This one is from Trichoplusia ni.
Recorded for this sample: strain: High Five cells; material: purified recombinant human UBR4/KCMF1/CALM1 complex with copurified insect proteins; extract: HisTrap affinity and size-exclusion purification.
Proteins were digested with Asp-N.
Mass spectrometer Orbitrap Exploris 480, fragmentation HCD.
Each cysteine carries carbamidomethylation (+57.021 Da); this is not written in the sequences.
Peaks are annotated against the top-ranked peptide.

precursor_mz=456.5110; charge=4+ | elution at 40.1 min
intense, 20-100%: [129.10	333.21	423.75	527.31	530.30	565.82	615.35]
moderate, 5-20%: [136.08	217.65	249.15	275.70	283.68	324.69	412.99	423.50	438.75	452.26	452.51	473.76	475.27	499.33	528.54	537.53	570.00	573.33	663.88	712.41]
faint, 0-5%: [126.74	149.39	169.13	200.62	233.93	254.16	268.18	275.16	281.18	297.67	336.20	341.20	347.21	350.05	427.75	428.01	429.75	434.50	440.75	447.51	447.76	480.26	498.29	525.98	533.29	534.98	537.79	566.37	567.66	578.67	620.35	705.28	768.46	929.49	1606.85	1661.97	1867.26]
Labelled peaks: 200.62 b3(2+), 249.15 b4(2+), 254.16 int. RP, 297.67 b5(2+), 347.21 b6(2+), 427.75 y16(4+), 428.01 y16(4+) iso1, 452.26 parent-17(4+), 452.51 parent-17(4+) iso1, 473.76 y9(2+), 475.27 y14(3+), 480.26 b4-17, 527.31 y15(3+), 530.30 y10(2+), 565.82 y11(2+), 570.00 y16(3+), 578.67 b16(3+), 615.35 y12(2+), 663.88 y13(2+), 712.41 y14(2+), 929.49 y9-17
Best candidate: DKRPPVALTRVRTEGGA
How sure: 0.99
PTMs: none; Elemental formula: C77H135N27O24; Precursor mass error: -1.3 ppm; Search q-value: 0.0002; Protein match: Protein virilizer (LOC113498227, A0A7E5W057); Protein positions: 1855-1871; Measured neutral mass: 1822.015 Da